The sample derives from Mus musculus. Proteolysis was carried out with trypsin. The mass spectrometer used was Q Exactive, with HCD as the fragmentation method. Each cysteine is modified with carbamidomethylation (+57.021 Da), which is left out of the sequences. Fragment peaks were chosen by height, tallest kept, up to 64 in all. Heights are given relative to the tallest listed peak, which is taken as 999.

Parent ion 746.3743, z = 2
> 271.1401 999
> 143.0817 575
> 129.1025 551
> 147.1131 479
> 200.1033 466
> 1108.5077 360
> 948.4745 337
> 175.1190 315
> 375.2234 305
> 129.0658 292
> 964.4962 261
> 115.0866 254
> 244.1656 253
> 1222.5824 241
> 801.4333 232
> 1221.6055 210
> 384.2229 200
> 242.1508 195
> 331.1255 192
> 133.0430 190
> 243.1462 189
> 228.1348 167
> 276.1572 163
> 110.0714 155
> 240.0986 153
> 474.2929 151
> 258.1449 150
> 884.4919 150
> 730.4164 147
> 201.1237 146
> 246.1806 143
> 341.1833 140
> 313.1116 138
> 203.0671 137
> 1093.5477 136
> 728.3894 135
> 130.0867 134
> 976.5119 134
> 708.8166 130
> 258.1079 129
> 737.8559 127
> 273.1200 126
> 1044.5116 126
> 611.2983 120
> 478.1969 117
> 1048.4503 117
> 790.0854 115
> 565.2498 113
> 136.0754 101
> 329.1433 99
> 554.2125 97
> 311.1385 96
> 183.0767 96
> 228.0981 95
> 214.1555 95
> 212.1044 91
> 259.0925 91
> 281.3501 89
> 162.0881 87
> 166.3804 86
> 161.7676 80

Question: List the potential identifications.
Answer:
* AAQLCGAGM(ox)AAVVEK [confident]

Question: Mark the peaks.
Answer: {"115.0866": "a2", "129.1025": "y1-H2O", "130.0867": "y1-NH3", "133.0430": "imm. C(cam)", "143.0817": "b2", "147.1131": "y1", "242.1508": "internal-AAV", "243.1462": "a3", "258.1449": "y2-H2O", "271.1401": "b3", "276.1572": "y2", "375.2234": "y3", "384.2229": "b4", "474.2929": "y4", "611.2983": "y12^2", "737.8559": "prec-NH3^2", "948.4745": "y10", "1044.5116": "y11-CH4SO", "1108.5077": "y11", "1221.6055": "y12"}